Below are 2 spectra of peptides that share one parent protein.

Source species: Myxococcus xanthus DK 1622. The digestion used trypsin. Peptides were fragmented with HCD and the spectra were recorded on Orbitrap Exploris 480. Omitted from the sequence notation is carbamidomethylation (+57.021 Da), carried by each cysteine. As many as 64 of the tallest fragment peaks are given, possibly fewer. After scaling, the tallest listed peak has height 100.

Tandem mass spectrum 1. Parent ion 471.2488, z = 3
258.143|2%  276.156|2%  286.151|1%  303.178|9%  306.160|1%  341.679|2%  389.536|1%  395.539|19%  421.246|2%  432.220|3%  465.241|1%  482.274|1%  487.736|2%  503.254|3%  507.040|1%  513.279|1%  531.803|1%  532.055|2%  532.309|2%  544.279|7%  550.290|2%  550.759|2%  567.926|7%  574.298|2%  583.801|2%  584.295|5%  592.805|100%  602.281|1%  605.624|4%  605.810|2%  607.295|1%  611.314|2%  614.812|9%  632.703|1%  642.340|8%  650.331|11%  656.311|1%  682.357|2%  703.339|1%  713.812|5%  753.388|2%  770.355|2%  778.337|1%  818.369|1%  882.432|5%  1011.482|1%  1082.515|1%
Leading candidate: GAVPLRDEAAEQR [very strong, 99%]
Interpreted peaks: 303.178 [y2], 432.220 [y3], 503.254 [y4], 574.298 [y5], 703.339 [y6], 818.369 [y7], 487.736 [y8++], 544.279 [y9++], 592.805 [y10++], 395.539 [y10+++], 642.340 [y11++], 286.151 [y2-NH3], 583.801 [y10-H2O++], 584.295 [y10-NH3++], 465.241 [p-H2O+++], 482.274 [internal PLRD], 611.314 [internal PLRDE], 682.357 [internal PLRDEA]

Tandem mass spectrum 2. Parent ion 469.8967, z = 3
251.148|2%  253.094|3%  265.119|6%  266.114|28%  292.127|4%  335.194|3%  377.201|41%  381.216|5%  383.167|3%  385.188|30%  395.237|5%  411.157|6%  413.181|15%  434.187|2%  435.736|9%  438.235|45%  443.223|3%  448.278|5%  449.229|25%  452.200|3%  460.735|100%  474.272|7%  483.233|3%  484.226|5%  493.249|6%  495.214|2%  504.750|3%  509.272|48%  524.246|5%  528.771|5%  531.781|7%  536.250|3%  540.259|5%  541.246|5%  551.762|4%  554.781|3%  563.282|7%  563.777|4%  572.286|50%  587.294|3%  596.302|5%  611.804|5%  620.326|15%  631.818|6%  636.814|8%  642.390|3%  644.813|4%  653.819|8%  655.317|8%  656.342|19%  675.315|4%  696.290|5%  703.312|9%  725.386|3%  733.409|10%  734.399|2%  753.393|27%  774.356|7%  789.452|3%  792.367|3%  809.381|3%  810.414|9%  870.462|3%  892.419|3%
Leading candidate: TYSADHLGDLTSK [very strong, 99%]
Interpreted peaks: 335.194 [y3], 448.278 [y4], 620.326 [y6], 733.409 [y7], 870.462 [y8], 435.736 [y8++], 493.249 [y9++], 528.771 [y10++], 572.286 [y11++], 653.819 [y12++], 265.119 [b2], 563.282 [y11-H2O++], 563.777 [y11-NH3++], 644.813 [y12-H2O++]

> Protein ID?
SNF2/helicase domain protein (MXAN_2859, Q1D8F3).

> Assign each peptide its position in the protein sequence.
TYSADHLGDLTSK (283-295), GAVPLRDEAAEQR (361-373).

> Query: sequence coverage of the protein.
26 of the 1002 residues, or 3%.